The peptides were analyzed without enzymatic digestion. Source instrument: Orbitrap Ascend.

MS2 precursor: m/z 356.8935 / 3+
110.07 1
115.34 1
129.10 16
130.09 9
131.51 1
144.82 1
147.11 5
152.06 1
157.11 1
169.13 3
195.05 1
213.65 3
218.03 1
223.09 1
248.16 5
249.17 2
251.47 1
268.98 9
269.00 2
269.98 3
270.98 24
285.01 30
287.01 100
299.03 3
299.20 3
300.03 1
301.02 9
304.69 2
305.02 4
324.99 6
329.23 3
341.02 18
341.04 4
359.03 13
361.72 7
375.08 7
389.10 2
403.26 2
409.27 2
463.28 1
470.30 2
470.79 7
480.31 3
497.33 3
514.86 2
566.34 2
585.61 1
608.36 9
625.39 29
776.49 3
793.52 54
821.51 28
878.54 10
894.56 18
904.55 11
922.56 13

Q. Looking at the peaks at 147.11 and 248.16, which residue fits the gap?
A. The distance between the peaks is 101.05, which fits the residue mass of threonine (T), 101.05.

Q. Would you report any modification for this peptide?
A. None to report.

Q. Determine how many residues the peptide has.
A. Its length is 9 residues.

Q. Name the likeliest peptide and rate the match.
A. RLRAQPVTK
Assignment confidence: 99%

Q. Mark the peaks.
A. {"793.52": "a7", "625.39": "b5", "821.51": "b7", "894.56": "a8", "129.10": "y1-H2O", "922.56": "b8", "904.55": "b8-H2O", "608.36": "b5-NH3", "130.09": "y1-NH3", "361.72": "b6 2+", "147.11": "y1", "248.16": "y2", "497.33": "b4", "213.65": "b3 2+", "480.31": "b4-NH3", "409.27": "b3-NH3", "304.69": "b5-NH3 2+", "249.17": "b4 2+"}

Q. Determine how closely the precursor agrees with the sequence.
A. From the calculated m/z, 356.8927, an error of +2.2 ppm follows.

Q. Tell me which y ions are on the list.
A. y1 and y2.

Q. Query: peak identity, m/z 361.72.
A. The peak at m/z 361.72 is the ion b6 2+, which here means the first 6 residues (RLRAQP), charge 2+.

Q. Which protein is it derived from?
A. GTPase IMAP family member 8 (GIMAP8, Q8ND71), residues 467 to 475.